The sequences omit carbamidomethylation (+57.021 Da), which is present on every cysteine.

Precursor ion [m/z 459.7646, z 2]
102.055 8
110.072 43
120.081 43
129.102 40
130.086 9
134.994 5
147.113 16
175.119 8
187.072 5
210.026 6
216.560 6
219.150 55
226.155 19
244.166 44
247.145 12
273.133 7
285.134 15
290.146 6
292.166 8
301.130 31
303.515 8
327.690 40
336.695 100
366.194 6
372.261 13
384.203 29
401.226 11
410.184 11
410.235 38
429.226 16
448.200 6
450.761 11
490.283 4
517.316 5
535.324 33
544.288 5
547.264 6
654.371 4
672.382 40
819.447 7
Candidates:
1. VFHYKPK - 99%
Mass error: +2.5 ppm
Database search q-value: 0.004
From protein: Large ribosomal subunit protein bL21 (rplU, A0ABT6TDL0)
Measured neutral mass: 917.515 Da
Specificity: one end was not made by the enzyme
Interpreted peaks:
ion	m/z
immonium H	110.072
immonium F	120.081
y(1)-H2O	129.102
y(1)-NH3	130.086
y(1)	147.113
a(2)	219.150
y(2)-H2O	226.155
y(2)	244.166
b(2)	247.145
internal-HY-CO	273.133
internal-FH	285.134
internal-YK	292.166
internal-HY	301.130
y(5)^2+	336.695
b(3)-H2O	366.194
y(3)	372.261
b(3)	384.203
internal-HYK	429.226
internal-FHY	448.200
precursor-H2O^2+	450.761
y(4)-H2O	517.316
y(4)	535.324
b(4)	547.264
y(5)	672.382
y(6)	819.447

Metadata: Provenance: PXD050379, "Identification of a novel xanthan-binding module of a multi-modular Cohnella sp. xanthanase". organism=Cohnella sp. The sample: strain: 56 VKM B-36720; genome: JAZDQE000000000; material: culture supernatant (secretome); extract: in-gel tryptic digest. Peptides were generated by digestion with trypsin. The mass spectrometer used was Q Exactive HF, with HCD as the fragmentation method.